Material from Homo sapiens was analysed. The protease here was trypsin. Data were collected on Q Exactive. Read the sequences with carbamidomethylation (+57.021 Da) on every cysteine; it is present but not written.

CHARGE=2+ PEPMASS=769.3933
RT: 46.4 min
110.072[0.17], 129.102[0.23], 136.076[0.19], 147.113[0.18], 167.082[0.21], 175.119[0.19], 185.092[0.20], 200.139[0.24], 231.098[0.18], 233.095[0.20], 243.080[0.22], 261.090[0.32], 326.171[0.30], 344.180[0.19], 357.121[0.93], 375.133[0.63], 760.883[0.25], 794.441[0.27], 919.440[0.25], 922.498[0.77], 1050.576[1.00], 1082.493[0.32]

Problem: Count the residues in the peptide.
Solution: Residue count: 12.

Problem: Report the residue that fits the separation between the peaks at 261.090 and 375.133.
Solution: Peak-to-peak difference 114.043; matches asparagine (N), residue mass 114.043.

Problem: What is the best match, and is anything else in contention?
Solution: EMNIQQLTNYRK (0.99)

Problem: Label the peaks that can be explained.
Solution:
129.102	y1-H2O
136.076	imm(Y)
147.113	y1
233.095	a2
243.080	b2-H2O
261.090	b2
357.121	b3-H2O
375.133	b3
760.883	precursor-NH3^2
794.441	y6
922.498	y7
1050.576	y8

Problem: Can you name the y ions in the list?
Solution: y1, y6, y7 and y8.

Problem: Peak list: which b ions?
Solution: b2 and b3.

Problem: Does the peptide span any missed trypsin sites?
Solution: Count: 1. Location: after R11.